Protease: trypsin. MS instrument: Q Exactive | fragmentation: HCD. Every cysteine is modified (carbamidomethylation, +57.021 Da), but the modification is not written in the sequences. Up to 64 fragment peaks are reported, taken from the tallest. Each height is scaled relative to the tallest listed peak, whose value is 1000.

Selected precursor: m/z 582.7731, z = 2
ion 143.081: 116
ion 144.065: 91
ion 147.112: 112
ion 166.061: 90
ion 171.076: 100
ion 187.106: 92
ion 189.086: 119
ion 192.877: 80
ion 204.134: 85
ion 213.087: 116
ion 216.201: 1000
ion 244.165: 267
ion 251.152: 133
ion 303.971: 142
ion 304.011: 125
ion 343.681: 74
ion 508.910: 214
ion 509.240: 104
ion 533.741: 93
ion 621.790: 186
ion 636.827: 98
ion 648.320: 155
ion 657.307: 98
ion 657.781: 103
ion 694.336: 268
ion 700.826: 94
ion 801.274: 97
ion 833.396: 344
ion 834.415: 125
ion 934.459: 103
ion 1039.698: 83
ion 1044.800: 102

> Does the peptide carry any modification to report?
Yes. The peptide carries the following: acetylation on the N-terminus.

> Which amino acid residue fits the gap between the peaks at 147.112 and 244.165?
The peaks are 97.053 apart, matching proline (P) with residue mass 97.053.

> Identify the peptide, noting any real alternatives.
{"(+42.01)-TSTGQDSTTPK": "firm"}

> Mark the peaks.
147.112 [y1 +K] | 244.165 [y2 +P] | 648.320 [y6] | 833.396 [y8 +GQ] | 144.065 [b1 +(+42.01)-T] | 213.087 [b2-H2O]

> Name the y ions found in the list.
y1, y2, y6 and y8.

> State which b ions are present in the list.
b1.

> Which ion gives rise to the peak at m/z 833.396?
It is y8 at m/z 833.396: the last 8 residues (GQDSTTPK), charge 1+.

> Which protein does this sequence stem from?
Protein deacetylase HDAC6 (HDAC6, A0A3Q1MFK1), residues 92 to 102.